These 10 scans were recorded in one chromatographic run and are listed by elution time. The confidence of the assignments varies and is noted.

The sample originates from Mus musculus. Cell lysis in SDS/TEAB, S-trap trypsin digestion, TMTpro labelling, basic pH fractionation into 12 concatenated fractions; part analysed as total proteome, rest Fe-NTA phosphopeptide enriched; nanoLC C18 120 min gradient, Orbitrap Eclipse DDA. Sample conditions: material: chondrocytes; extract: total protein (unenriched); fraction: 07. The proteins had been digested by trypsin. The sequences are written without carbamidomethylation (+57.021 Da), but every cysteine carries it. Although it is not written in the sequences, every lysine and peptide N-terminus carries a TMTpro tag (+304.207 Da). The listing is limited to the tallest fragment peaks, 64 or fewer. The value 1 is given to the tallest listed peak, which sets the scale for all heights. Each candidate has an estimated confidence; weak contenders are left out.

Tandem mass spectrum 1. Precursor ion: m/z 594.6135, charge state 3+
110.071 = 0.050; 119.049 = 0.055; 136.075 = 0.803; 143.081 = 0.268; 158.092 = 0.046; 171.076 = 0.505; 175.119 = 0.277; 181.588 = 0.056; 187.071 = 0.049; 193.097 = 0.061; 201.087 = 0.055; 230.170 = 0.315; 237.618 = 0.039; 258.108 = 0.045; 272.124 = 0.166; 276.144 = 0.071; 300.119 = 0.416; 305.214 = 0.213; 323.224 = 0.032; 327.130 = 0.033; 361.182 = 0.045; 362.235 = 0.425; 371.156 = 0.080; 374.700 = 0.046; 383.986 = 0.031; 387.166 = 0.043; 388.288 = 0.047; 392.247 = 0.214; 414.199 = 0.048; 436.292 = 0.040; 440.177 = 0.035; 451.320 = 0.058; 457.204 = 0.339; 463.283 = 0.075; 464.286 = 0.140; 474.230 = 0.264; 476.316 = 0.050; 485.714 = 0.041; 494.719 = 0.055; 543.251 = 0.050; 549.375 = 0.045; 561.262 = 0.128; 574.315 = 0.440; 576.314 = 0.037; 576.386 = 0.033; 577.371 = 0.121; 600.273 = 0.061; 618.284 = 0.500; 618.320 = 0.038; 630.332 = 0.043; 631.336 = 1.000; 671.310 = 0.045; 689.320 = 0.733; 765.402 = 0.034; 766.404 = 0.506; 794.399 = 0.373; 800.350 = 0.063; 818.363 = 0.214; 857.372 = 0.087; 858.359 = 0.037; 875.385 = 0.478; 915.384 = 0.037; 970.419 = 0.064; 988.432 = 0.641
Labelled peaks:
136.075,Imm-Y
143.081,int P(ox)G-CO
158.092,y1-NH3
171.076,int P(ox)G
175.119,y1
187.071,int GE
201.087,int EA
237.618,y4 2+
258.108,int GEA
300.119,int P(ox)GE
305.214,cleaved tag
361.182,y3
362.235,b1
371.156,int P(ox)GEA
457.204,y4-NH3
474.230,y4
485.714,y10-H2O 2+
494.719,y10 2+
543.251,y5-H2O
561.262,y5
574.315,b3
600.273,y6-H2O
618.284,y6
631.336,b4
671.310,y7-H2O
689.320,y7
766.404,a5
794.399,b5
800.350,y8-H2O
818.363,y8
857.372,y9-H2O
858.359,y9-NH3
875.385,y9
970.419,y10-H2O
988.432,y10
Plausible peptides: {"GPDGYP(ox)GEAGSP(ox)GER": 0.90}
PTMs: oxidation on P6 and oxidation on P12 | Chemical formula: C68[13C]7H113N19[15N]2O29 | Observed mass: 1780.819 Da

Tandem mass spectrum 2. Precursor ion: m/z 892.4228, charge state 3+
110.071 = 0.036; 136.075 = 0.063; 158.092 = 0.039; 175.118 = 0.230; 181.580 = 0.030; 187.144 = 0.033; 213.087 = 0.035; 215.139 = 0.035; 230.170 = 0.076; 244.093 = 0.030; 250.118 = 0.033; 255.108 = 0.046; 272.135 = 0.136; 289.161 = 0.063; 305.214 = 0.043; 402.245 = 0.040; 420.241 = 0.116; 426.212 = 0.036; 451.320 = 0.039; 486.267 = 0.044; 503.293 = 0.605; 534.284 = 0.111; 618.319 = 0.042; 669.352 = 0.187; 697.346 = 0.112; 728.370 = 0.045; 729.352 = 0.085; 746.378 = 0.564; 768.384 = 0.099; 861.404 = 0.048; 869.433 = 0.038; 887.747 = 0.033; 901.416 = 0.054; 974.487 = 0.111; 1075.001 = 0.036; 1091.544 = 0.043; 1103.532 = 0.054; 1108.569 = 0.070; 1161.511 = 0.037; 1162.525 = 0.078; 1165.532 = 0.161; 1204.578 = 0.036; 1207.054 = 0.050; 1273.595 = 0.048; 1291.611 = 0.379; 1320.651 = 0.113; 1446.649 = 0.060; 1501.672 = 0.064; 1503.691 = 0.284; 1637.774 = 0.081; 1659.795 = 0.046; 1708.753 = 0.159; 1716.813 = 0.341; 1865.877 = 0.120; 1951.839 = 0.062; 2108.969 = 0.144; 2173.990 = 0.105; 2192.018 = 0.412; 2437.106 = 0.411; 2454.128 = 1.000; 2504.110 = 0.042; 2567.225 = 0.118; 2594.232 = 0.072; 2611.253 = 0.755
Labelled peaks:
136.075,Imm-Y
158.092,y1-NH3
175.118,y1
187.144,int TI-CO
213.087,int PD
215.139,int TI
244.093,int DQ
272.135,y2-NH3
289.161,y2
305.214,cleaved tag
402.245,y3
420.241,b1
486.267,y4-NH3
503.293,y4
534.284,b2
618.319,y5
669.352,a3
697.346,b3
728.370,y6-H2O
729.352,y6-NH3
746.378,y6
768.384,b4
861.404,y7
869.433,b5
974.487,y8
1103.532,y9
1108.569,b7-CH4SO
1204.578,y10
1273.595,y11-H2O
1291.611,y11
1320.651,b9-CH4SO
1503.691,y13
1637.774,b12-CH4SO
1659.795,y14
1865.877,b14-CH4SO
2108.969,b16-CH4SO
2192.018,y19-CH4SO
Plausible peptides: {"N(deam)NYATM(ox)RPDSTEIDQDTINR": 0.95}
PTMs: deamidation on N1 and oxidation on M6 | Chemical formula: C103[13C]7H176N30[15N]2O43S | Observed mass: 2674.247 Da

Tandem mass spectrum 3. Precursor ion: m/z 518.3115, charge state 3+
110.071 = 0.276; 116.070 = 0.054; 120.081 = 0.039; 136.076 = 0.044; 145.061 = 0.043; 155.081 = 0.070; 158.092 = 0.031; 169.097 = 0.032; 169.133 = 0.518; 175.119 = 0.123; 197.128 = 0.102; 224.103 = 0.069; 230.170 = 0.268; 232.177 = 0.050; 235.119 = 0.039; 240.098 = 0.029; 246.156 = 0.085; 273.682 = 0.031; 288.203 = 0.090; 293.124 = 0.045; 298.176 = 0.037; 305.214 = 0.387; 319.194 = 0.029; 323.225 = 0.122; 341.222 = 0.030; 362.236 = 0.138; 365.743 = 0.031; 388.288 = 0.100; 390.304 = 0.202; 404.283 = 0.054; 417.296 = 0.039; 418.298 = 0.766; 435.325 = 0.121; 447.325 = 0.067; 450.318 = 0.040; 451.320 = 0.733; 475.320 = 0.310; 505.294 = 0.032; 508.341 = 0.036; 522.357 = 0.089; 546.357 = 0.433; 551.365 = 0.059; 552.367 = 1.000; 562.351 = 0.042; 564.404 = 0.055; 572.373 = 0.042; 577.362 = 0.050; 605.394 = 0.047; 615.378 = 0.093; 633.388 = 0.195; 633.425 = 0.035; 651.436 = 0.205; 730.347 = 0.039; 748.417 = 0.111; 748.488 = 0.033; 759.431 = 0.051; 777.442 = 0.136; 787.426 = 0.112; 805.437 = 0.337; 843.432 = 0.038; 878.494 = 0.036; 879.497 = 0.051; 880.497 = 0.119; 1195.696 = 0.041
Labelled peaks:
155.081,int GP
169.133,int PV-CO
197.128,int PV
298.176,int PVT
305.214,cleaved tag
365.743,y4-H2O 2+
390.304,a1
418.298,b1
451.320,y1
546.357,b2
552.367,y2
605.394,a3
615.378,b3-H2O
633.388,b3
633.425,y3-H2O
651.436,y3
748.417,b4
748.488,y4
777.442,a5
787.426,b5-H2O
805.437,b5
Plausible peptides: {"LQSN(deam)GPVTK": 0.90}
PTMs: deamidation on N4 | Chemical formula: C56[13C]14H119N13[15N]4O21 | Observed mass: 1551.913 Da

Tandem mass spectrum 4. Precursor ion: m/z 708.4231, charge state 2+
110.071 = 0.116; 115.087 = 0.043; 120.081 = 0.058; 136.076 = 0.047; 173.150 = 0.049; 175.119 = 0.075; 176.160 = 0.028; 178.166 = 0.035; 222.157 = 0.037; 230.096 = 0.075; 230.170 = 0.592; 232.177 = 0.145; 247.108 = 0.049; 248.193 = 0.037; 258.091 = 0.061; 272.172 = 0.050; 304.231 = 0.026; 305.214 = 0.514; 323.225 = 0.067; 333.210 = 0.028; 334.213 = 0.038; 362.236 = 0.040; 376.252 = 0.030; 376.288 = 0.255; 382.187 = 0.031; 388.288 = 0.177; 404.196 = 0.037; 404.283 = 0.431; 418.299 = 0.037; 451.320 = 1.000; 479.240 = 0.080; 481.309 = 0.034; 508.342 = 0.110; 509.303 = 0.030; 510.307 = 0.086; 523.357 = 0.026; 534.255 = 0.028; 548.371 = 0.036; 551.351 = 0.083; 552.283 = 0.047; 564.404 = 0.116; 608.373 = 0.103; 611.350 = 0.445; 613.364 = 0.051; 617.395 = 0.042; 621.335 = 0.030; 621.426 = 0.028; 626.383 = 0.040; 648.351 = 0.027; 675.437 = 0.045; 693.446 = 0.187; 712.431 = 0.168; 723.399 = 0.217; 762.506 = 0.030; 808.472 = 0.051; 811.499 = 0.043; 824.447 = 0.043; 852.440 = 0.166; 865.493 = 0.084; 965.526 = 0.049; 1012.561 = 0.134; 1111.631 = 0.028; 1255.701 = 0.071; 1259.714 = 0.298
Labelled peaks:
120.081,Imm-F
305.214,cleaved tag
376.288,a1
404.283,b1
451.320,y1
523.357,a2
551.351,b2
564.404,y2
608.373,b3
675.437,y3-H2O
693.446,y3
723.399,b4
808.472,y4
824.447,a5
852.440,b5
865.493,y5
965.526,b6
1012.561,y6
Plausible peptides: {"VFGN(deam)EIK": 0.99}
PTMs: deamidation on N4 | Chemical formula: C53[13C]14H108N10[15N]4O18 | Observed mass: 1414.832 Da

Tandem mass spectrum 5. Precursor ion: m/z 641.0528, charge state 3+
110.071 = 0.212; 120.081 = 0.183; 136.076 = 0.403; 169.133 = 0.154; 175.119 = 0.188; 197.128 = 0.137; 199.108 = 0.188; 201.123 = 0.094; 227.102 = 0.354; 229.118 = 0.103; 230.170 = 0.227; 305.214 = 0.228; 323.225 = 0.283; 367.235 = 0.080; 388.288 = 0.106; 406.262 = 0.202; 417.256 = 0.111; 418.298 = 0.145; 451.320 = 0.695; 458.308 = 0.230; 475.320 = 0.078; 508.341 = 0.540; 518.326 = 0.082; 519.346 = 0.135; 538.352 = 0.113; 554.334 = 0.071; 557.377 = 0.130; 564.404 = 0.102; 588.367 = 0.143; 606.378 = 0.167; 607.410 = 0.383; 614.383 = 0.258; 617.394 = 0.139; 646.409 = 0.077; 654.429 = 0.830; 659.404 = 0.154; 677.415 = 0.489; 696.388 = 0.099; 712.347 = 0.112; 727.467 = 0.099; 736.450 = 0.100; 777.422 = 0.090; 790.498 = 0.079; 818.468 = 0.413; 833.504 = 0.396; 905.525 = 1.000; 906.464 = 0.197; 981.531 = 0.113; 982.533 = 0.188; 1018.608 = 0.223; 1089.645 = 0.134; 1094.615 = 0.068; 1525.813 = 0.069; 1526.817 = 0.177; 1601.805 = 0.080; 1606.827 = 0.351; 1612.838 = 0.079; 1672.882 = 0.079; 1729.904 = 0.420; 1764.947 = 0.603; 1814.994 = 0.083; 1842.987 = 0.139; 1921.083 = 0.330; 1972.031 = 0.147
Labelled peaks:
136.076,Imm-Y
305.214,cleaved tag
451.320,y1
518.326,b2
614.383,y2
617.394,b3
727.467,y3
818.468,b6
981.531,b7
982.533,b7 iso1
1094.615,b8
Plausible peptides: {"NVVSGGYLVLYK picked at isotope +1": 0.99}
PTMs: only the fixed ones | Chemical formula: C78[13C]14H148N16[15N]4O23 | Observed mass: 1920.137 Da (M+1 peak)

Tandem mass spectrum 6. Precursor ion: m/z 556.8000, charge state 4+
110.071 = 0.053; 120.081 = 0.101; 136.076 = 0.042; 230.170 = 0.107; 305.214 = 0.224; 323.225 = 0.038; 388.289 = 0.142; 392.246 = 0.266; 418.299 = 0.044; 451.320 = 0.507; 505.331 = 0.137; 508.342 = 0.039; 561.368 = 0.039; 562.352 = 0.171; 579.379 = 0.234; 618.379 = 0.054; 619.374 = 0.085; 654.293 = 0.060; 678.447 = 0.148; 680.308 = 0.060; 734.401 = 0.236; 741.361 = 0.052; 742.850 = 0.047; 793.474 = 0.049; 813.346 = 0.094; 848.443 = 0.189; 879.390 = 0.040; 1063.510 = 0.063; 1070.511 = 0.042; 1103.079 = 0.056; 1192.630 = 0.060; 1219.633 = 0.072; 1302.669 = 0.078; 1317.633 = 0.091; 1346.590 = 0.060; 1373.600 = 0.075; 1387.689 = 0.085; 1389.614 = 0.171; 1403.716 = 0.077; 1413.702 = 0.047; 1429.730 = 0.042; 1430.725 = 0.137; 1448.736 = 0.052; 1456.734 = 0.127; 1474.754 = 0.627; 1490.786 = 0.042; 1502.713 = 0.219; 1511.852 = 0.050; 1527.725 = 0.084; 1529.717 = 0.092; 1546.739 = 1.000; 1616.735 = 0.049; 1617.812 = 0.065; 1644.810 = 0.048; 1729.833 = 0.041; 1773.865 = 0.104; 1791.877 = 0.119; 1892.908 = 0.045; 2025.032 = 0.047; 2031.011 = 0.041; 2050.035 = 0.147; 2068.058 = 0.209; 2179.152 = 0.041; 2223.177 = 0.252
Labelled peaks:
120.081,Imm-F
305.214,cleaved tag
392.246,b1
451.320,y1
505.331,b2
561.368,y2-H2O
562.352,y2-NH3
579.379,y2
619.374,b3
678.447,y3
734.401,b4
848.443,b5
1192.630,y7
1490.786,y10
1529.717,b11-NH3
1546.739,b11
1773.865,b13
Plausible peptides: {"SINDNIAIFTDVQK with a calcium ion in place of two protons (+37.947 Da); the site is not settled": 0.90}
Observed mass: 2223.171 Da

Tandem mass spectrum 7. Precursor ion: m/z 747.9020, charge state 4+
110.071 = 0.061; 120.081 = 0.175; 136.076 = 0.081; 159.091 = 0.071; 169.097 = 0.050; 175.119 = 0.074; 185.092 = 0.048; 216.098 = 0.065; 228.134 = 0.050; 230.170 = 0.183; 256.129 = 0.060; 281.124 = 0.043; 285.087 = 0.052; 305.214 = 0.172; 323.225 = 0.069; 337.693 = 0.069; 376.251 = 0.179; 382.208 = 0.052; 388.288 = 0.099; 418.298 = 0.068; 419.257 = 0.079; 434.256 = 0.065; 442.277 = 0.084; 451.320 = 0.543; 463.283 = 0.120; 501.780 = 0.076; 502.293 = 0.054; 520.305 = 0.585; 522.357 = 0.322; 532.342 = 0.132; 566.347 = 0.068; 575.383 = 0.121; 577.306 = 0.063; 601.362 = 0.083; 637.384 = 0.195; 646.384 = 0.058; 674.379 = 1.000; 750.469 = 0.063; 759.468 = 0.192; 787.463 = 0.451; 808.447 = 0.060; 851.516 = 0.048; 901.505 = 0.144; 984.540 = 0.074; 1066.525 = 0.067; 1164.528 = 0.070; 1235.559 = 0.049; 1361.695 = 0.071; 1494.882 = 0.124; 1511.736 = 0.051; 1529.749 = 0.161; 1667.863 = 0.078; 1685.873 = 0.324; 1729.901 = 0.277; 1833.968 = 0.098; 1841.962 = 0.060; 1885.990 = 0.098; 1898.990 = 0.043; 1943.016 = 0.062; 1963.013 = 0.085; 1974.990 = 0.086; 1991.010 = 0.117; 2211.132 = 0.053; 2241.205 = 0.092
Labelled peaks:
120.081,Imm-F
169.097,int PA
216.098,int NT
228.134,int LN
256.129,int PAS
305.214,cleaved tag
376.251,b1
382.208,int PGLN
451.320,y1
463.283,b2
502.293,b3-H2O
520.305,b3
522.357,y2
637.384,y3
646.384,a5
674.379,b5
750.469,y4
759.468,a6
787.463,b6
851.516,y5
901.505,b7
984.540,b8-H2O
1361.695,y9
1729.901,y13
1885.990,y15
1963.013,a18
1991.010,b18
Plausible peptides: {"ASGPGLNTTGVPASLPVEFTIDAK with a calcium ion in place of two protons (+37.947 Da) (unlocalised)": 0.90}
Observed mass: 2987.579 Da

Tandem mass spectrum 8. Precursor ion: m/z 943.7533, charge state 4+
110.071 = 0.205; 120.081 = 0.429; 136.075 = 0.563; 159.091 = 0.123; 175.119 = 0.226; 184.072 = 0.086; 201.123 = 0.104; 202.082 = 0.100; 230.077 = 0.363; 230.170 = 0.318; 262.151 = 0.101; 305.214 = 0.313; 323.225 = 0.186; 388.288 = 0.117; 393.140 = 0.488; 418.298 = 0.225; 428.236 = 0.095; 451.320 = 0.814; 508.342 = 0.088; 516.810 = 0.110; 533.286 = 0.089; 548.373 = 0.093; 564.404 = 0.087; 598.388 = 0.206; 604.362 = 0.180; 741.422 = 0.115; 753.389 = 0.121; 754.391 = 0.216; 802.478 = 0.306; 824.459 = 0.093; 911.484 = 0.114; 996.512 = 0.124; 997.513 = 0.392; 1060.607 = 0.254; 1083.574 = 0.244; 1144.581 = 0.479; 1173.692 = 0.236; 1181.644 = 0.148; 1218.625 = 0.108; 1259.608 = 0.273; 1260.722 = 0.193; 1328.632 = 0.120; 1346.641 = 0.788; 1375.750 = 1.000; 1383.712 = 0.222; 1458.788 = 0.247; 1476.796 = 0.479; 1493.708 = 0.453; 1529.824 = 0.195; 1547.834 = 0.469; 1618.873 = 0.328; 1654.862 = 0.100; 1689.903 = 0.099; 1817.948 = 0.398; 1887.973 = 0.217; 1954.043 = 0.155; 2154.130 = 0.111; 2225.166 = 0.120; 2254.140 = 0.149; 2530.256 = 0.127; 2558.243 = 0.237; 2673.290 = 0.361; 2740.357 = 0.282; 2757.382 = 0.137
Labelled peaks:
120.081,Imm-F
201.123,int LS
305.214,cleaved tag
451.320,y1
598.388,y2
802.478,y4
1060.607,b8
1173.692,b9
1260.722,b10
1375.750,b11
1458.788,b12-H2O
1476.796,b12
1529.824,b13-H2O
1547.834,b13
1618.873,b14
1654.862,y12
1689.903,b15
1887.973,b17-H2O
1954.043,y15
2154.130,y17
2225.166,y18
2530.256,a23
2558.243,b23
2740.357,b25-H2O
Plausible peptides: {"RTGPAATTLSDTAAAESLVDSSEVTVIGFFK and a sodium ion in place of a proton (+21.982 Da), position not fixed by the fragments": 0.40}
Observed mass: 3770.984 Da

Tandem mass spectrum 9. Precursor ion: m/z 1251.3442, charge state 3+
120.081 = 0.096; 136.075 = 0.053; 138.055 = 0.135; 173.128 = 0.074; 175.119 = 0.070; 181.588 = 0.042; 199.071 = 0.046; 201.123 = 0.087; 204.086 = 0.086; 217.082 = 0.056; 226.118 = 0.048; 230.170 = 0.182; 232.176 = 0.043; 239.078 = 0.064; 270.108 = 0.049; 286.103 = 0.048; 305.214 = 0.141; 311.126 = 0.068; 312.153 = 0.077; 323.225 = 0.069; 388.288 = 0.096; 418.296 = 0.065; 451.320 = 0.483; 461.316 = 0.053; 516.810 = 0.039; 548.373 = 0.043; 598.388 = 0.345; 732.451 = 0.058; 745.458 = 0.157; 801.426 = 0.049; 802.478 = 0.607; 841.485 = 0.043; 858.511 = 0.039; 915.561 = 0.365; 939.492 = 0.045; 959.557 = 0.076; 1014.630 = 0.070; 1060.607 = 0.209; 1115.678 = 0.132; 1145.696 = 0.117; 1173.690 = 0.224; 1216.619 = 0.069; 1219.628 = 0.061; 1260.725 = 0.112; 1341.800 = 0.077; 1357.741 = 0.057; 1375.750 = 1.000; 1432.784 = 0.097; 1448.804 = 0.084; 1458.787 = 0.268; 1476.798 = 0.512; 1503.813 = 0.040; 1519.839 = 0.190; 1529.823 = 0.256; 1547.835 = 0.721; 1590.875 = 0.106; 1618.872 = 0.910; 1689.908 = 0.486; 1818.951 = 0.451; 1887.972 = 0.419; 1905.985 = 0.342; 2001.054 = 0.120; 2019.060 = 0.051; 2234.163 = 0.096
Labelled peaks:
120.081,Imm-F
173.128,int LS-CO
199.071,int DT-H2O
201.123,int LS
217.082,int DT
226.118,int GPA
305.214,cleaved tag
451.320,y1
461.316,b1
598.388,y2
745.458,y3
801.426,b14-NH3 2+
802.478,y4
841.485,b6-NH3
858.511,b6
915.561,y5
959.557,b7
1014.630,y6
1060.607,b8
1115.678,y7
1145.696,a9
1173.690,b9
1260.725,b10
1357.741,b11-H2O
1375.750,b11
1448.804,a12
1458.787,b12-H2O
1476.798,b12
1519.839,a13
1529.823,b13-H2O
1547.835,b13
1590.875,a14
1618.872,b14
1689.908,b15
1818.951,b16
1887.972,b17-H2O
1905.985,b17
2001.054,b18-H2O
2019.060,b18
Plausible peptides: {"RTGPAATTLSDTAAAESLVDSSEVTVIGFFK picked at isotope +2": 0.99}
PTMs: only the fixed ones | Chemical formula: C153[13C]14H271N37[15N]4O55 | Observed mass: 3751.011 Da (M+2 peak)

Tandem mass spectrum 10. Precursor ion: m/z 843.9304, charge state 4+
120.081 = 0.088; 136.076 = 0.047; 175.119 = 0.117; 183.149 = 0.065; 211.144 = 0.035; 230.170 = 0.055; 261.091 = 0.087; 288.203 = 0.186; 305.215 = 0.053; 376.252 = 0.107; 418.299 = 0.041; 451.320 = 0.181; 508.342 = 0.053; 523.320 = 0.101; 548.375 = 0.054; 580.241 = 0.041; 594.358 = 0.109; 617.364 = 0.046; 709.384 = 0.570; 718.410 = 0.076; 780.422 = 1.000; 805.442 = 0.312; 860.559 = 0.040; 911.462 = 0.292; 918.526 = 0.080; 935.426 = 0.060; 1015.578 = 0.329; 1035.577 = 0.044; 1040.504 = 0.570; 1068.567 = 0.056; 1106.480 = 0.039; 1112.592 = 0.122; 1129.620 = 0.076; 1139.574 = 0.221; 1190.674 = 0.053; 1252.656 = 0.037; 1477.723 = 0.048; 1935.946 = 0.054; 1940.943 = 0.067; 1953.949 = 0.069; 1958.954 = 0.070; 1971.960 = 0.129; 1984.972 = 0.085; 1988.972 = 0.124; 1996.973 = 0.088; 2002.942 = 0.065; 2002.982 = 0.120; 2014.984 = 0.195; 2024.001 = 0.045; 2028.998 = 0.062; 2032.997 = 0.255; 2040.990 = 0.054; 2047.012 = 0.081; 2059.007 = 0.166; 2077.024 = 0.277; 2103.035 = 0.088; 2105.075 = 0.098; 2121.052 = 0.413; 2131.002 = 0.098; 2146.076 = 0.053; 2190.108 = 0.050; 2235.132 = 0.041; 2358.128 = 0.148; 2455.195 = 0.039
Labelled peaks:
120.081,Imm-F
175.119,y1
183.149,int IP-CO
211.144,int IP
261.091,int ME
288.203,y2
305.215,cleaved tag
376.252,b1
523.320,b2
594.358,b3
617.364,y5
709.384,b4
718.410,y6
780.422,b5
805.442,y7
911.462,b6
918.526,y8
1015.578,y9
1040.504,b7
1112.592,y10-NH3
1129.620,y10
1139.574,b8
1252.656,b9
2002.942,b16
2024.001,y19
2103.035,y20-H2O
2121.052,y20
2131.002,b18
2358.128,b20
2455.195,b21
Plausible peptides: {"AFADAMEVIPSTLAENAGLNPISTVTELR with a calcium ion in place of two protons (+37.947 Da) (unlocalised)": 0.90}
Observed mass: 3371.692 Da